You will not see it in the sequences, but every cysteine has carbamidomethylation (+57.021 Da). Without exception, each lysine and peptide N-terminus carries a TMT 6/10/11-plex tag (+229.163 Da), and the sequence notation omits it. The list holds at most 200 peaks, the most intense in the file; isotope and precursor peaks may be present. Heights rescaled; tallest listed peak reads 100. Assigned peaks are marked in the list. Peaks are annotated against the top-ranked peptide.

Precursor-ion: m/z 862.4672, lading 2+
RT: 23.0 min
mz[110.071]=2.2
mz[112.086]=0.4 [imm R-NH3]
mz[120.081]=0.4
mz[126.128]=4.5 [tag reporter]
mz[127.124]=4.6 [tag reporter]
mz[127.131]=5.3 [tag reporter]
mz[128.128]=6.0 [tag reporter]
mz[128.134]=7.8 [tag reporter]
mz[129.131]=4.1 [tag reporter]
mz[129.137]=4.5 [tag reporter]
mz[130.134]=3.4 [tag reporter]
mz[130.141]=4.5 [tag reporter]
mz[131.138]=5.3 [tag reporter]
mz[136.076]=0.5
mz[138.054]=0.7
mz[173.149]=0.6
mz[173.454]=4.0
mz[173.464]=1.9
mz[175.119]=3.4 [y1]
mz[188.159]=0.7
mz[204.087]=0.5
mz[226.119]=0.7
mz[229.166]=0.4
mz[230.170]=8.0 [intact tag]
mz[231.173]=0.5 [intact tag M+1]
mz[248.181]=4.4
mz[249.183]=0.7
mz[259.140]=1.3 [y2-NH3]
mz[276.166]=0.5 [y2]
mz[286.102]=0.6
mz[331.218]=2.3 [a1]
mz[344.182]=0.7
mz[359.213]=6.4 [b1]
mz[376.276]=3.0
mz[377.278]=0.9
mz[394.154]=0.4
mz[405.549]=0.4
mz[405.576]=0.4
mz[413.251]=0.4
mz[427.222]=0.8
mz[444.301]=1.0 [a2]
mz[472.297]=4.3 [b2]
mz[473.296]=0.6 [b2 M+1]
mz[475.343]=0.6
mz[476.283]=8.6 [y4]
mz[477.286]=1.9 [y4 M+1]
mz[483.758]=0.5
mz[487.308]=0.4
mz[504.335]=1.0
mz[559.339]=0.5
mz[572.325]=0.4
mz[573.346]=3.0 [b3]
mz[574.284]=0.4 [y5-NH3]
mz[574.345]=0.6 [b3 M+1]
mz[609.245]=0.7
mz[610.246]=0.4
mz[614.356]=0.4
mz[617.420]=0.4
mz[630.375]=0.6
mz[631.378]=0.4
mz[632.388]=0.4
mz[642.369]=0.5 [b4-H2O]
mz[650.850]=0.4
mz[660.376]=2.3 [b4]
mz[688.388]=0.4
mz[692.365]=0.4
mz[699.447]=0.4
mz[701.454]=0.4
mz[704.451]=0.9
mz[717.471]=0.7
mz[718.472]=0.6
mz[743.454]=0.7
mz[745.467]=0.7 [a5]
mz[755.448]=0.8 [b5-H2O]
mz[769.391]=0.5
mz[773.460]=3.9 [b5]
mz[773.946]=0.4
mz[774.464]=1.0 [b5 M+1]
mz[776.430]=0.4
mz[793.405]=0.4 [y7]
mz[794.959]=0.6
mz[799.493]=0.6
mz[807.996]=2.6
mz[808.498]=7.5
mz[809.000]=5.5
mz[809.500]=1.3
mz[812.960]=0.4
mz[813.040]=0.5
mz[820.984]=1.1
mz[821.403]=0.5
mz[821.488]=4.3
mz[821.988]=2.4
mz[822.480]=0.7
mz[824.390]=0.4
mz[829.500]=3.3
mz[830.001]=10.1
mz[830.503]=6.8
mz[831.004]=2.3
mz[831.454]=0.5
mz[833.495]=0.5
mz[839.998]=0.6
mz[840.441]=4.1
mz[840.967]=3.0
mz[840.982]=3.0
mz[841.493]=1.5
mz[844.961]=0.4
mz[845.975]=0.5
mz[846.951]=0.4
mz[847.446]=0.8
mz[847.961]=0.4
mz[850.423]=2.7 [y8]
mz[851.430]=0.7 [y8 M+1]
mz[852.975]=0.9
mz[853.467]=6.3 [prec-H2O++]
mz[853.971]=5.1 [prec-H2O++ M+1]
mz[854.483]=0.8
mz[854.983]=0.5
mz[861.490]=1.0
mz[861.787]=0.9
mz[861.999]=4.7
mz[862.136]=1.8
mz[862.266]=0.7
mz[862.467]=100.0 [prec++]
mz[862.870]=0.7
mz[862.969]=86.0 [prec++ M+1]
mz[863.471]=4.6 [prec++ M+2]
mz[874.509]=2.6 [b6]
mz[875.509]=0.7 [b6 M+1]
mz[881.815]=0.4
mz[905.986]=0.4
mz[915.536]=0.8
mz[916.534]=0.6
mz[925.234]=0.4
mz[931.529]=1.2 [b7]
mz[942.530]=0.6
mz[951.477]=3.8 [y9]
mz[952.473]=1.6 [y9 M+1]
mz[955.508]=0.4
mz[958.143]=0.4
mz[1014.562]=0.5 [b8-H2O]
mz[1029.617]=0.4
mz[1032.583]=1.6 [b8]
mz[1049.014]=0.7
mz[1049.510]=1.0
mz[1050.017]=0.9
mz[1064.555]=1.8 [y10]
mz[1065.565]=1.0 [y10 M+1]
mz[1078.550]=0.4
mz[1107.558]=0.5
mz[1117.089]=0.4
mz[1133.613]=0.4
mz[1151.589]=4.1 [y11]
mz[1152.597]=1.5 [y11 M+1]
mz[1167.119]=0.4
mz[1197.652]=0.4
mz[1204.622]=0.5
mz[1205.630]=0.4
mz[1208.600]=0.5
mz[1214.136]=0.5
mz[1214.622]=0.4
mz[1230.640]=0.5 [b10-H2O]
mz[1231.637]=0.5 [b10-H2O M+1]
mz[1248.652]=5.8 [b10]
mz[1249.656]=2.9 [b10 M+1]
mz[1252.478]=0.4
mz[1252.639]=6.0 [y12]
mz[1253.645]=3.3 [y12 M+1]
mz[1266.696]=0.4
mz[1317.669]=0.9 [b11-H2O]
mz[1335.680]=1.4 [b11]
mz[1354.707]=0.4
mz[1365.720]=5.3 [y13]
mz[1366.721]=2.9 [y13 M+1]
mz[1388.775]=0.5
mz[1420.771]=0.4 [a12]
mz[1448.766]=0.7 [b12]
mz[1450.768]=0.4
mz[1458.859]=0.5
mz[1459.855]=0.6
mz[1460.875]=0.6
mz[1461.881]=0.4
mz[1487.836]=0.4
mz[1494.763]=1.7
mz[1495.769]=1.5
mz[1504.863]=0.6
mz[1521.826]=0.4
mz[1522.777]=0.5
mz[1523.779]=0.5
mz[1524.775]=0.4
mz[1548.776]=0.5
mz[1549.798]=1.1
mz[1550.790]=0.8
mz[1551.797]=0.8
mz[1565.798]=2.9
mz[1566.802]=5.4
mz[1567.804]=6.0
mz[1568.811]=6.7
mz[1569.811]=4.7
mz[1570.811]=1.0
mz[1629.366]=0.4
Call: EITSLTGTTN(deam)SITR 99%
Mods: deamidation on N10
Theoretical neutral mass: 1722.9202 Da
Mass error: -0.2 ppm
Explained intensity: 68%
Backbone bonds with an ion: 12 of 13
Protein: Calcium-binding and spermatid-specific protein 1 (CABS1, Q96KC9)
Residues: 95-108
Organism: Homo sapiens
Measured neutral mass: 1722.920 Da

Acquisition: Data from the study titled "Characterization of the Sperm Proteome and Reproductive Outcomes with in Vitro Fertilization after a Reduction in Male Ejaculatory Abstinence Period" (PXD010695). Taxonomy: Homo sapiens. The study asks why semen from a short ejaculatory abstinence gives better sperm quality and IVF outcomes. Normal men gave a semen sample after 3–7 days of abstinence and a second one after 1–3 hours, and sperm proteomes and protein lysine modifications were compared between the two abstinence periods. The sample: material: sperm from semen; clinical group: normal. The proteins had been digested by trypsin. Run on Orbitrap Fusion, fragmented with HCD.